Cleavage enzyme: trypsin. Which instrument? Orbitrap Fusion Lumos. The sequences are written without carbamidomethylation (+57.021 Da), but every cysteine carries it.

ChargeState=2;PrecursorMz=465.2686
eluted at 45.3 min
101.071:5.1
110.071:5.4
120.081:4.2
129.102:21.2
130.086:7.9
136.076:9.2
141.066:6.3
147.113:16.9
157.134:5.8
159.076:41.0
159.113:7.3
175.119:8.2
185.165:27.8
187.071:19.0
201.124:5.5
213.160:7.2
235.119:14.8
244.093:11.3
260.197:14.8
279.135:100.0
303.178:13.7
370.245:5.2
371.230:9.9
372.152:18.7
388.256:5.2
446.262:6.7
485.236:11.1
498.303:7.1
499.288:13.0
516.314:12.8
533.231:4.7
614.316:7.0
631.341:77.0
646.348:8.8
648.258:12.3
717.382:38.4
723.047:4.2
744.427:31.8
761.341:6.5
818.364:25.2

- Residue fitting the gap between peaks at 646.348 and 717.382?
  For a gap of 71.034, the match is alanine (A), with residue mass 71.037.

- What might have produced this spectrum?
  VIAAEGELK
ID confidence: almost certain

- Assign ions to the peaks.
  - y(7), 717.382
- a(2), 185.165
- y(1)-H2O, 129.102
- y(1), 147.113
- y(2), 260.197
- y(3)-H2O, 371.230
- y(6), 646.348
- y(1)-NH3, 130.086
- b(2), 213.160
- y(4), 446.262
Probable second peptide in the scan: DAIDQQLK/2 at m/z 465.75, with b(2) 187.071, y(3) 388.256, y(4) 516.314, y(5) 631.341, y(6) 744.427